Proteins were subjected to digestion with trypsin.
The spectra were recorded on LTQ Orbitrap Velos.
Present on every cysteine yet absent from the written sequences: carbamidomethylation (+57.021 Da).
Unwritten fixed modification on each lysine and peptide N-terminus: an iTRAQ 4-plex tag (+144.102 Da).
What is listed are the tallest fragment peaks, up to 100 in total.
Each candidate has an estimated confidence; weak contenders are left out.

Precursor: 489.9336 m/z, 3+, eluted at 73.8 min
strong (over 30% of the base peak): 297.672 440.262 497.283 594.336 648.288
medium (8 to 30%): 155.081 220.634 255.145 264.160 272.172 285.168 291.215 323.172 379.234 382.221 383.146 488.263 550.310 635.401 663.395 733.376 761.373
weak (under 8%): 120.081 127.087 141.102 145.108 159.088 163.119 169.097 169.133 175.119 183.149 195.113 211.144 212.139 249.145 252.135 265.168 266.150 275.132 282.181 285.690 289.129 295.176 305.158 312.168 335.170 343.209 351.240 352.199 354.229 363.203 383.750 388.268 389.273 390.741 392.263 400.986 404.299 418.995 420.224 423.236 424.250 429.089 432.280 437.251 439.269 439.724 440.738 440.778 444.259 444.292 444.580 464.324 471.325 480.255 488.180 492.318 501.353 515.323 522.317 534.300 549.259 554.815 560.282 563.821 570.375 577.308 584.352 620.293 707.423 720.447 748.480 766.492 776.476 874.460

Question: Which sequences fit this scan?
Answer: AS(+79.97)PPALLPGPAPR - 0.99

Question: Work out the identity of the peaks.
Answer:
  127.087 PG-CO internal
  141.102 PA-CO internal
  145.108 whole tag
  155.081 PG internal
  169.097 PA internal
  175.119 y1+
  183.149 LP-CO internal
  195.113 PP internal
  211.144 LP internal
  220.634 y4++
  249.145 y5++
  252.135 PGP internal
  255.145 y2-NH3+
  266.150 PPA internal
  272.172 y2+
  282.181 PAL internal
  285.168 b2-H3PO4+
  297.672 y6++
  323.172 PGPA internal
  343.209 y3+
  379.234 PPAL internal
  382.221 b3-H3PO4+
  383.146 b2+
  420.224 PGPAP internal
  423.236 y4-NH3+
  440.262 y4+
  480.255 y5-NH3+
  492.318 PPALL internal
  497.283 y5+
  550.310 b5-H3PO4+
  577.308 y6-NH3+
  594.336 y6+
  620.293 a5+
  648.288 b5+
  663.395 b6-H3PO4+
  707.423 y7+
  733.376 a6+
  761.373 b6+
  776.476 b7-H3PO4+
  874.460 b7+

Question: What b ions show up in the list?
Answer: b2, b5, b6 and b7.

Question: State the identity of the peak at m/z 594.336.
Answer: The annotation at m/z 594.336 is y6+, which stands for the last 6 residues (PGPAPR), charge 1+.

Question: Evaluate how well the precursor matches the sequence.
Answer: The theoretical value, m/z 489.9329, yields a relative error of +1.4 ppm.